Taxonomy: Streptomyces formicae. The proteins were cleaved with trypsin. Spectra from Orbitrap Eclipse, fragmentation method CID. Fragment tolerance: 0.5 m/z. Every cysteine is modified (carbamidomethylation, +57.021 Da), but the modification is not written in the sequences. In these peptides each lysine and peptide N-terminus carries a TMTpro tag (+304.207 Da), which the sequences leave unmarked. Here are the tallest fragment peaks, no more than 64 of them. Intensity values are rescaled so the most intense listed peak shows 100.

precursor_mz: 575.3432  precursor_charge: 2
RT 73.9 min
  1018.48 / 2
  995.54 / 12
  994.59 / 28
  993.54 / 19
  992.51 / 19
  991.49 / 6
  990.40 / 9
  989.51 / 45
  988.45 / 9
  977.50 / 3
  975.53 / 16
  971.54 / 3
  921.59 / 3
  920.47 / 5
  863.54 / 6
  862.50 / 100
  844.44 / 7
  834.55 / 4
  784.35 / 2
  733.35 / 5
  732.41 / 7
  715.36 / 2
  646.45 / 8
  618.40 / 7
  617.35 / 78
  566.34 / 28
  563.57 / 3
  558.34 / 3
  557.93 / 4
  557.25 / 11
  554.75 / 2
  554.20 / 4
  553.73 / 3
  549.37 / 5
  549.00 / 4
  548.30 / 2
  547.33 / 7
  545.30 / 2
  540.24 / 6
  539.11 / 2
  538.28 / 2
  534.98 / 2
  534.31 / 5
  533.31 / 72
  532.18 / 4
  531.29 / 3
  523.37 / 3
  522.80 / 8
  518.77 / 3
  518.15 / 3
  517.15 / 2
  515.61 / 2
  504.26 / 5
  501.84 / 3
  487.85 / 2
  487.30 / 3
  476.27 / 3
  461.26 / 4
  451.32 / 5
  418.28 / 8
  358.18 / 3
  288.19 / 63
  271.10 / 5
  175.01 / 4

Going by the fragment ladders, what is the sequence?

Precursor record: m/z 575.3432 | charge 2+ | neutral mass 1148.672 Da.

y series, read from the C-terminus, starting from water plus a proton (19.018):
y1 175.01: +155.99 = R
y2 288.19: +113.18 = L/I
y4 504.26: +216.07 = a gap (could be D + T, or E + S, in either order)
y5 617.35: +113.09 = L/I
y6 732.41: +115.06 = D
Going from the last y ion to the whole peptide (MH+): 417.27 = L/I with the terminal +304.21

The b-ion series, read from the N-terminus, with a start of 1.007 (one proton):
b1 418.28: +417.27 = L/I with the terminal +304.21
b2 533.31: +115.03 = D
b3 646.45: +113.14 = L/I
b5 862.50: +216.05 = a gap (could be D + T, or E + S, in either order)
b6 975.53: +113.03 = L/I
Gap between the last b ion and the whole peptide (MH+, less water): 156.14 = R

The steps fix LDL[216.05]LR, where a mass stands for residues that they leave open. L is written for L/I.

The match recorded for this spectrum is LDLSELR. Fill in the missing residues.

216.05: SE, 216.075 by calculation
Peptide mass: 1148.673 Da (calculated).

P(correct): 0.99
Ions assigned: 862.50 -> b5, 617.35 -> y5, 533.31 -> b2, 288.19 -> y2, 566.34 -> prec-H2O++, 975.53 -> b6, 418.28 -> b1, 646.45 -> b3, 732.41 -> y6, 844.44 -> b5-H2O, 863.54 -> b5 13C, 504.26 -> y4, 534.31 -> b2 13C, 175.01 -> y1, 487.30 -> y4-NH3